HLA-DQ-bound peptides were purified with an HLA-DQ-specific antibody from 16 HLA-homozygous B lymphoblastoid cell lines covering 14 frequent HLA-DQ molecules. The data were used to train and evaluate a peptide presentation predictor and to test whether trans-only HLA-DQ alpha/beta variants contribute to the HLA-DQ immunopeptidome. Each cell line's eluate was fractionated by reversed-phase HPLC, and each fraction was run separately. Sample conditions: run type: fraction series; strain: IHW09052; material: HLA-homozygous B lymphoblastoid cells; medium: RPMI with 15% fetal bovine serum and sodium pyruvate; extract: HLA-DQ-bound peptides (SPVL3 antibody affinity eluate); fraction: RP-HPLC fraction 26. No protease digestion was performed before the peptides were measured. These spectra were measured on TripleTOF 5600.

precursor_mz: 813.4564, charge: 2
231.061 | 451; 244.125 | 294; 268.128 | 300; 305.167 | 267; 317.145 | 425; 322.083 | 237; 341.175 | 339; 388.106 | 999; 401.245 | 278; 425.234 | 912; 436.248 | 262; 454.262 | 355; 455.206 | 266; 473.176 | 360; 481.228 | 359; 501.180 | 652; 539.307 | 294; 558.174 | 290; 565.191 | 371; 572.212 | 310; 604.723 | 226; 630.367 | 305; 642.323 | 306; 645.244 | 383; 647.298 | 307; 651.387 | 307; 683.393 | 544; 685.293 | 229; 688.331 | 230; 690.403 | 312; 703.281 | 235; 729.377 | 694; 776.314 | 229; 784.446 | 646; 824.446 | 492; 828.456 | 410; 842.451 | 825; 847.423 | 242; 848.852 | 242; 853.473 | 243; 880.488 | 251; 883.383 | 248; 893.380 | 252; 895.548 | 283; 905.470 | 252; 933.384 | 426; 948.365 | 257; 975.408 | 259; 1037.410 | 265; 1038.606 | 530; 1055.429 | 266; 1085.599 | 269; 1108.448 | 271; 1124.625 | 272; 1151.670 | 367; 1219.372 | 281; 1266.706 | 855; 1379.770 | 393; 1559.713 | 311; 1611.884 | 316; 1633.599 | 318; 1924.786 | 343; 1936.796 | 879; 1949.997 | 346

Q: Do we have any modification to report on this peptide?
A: None.

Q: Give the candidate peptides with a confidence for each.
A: DPKISTSLPVLDLID, 99%

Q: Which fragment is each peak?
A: b3 = 341.18; int PVLD = 425.23; b4-18 = 436.25; b4 = 454.26; b6 = 642.32; b13^2 = 690.40; b7 = 729.38; y7 = 784.45; b8-18 = 824.45; b8 = 842.45; b10 = 1038.61; y10 = 1085.60; b11 = 1151.67; b12 = 1266.71; b13 = 1379.77

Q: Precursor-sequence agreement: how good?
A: The calculated m/z equals 813.4535; accordingly, the error equals +3.6 ppm.

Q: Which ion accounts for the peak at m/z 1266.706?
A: The peak at m/z 1266.706 is the ion b12, which here means the first 12 residues (DPKISTSLPVLD), charge 1+.

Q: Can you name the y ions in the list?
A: y7 and y10.